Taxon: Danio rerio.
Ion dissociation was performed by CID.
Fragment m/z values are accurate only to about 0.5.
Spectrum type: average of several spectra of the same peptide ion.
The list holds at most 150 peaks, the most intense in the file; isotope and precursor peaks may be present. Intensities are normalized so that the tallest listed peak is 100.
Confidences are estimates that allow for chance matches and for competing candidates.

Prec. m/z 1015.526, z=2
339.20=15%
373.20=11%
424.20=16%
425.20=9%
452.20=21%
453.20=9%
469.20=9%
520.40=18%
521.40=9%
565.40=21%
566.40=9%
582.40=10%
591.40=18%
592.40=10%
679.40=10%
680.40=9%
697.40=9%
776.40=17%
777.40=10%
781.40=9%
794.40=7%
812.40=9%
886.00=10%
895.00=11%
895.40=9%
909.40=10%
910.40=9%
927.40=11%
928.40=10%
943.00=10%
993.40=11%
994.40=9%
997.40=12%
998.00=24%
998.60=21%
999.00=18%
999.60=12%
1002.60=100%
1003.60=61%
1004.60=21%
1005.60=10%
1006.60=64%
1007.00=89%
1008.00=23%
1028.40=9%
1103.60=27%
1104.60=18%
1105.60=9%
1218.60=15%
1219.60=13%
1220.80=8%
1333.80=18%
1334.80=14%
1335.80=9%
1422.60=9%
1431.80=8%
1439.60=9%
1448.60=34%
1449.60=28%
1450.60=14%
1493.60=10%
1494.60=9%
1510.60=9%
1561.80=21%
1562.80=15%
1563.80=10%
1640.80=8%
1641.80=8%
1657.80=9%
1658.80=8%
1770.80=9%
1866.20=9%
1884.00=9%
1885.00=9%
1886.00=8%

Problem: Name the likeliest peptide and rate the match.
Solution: QINIIDDDTPEGQAFLLK 99%

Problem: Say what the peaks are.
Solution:
b3-NH3 339.20
y3 373.20
b4-NH3 452.20
b4-NH3 isotope 453.20
b4 469.20
y4 520.40
b5-NH3 565.40
b5-NH3 isotope 566.40
b5 582.40
y5 591.40
b6-H2O 679.40
b6 697.40
y7 776.40
y7 isotope 777.40
y14²⁺ 781.40
b7-H2O 794.40
b7 812.40
y16²⁺ 895.00
b8-H2O 909.40
b8 927.40
y9 1002.60
y9 isotope 1003.60
parent-H2O²⁺ 1007.00
b9 1028.40
y10 1103.60
y10 isotope 1104.60
y11 1218.60
y11 isotope 1219.60
y12 1333.80
y12 isotope 1334.80
b13-NH3 1422.60
b13 1439.60
y13 1448.60
y13 isotope 1449.60
b14-NH3 1493.60
b14-NH3 isotope 1494.60
b14 1510.60
y14 1561.80
y14 isotope 1562.80
b15-NH3 1640.80
b15-NH3 isotope 1641.80
b15 1657.80
b15 isotope 1658.80
b16 1770.80
b17 1884.00

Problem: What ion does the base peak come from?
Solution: That's y9 at m/z 1002.60, in other words the last 9 residues (PEGQAFLLK), charge 1+.

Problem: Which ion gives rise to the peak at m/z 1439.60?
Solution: For m/z 1439.60, the assignment is b13: the first 13 residues (QINIIDDDTPEGQ), charge 1+.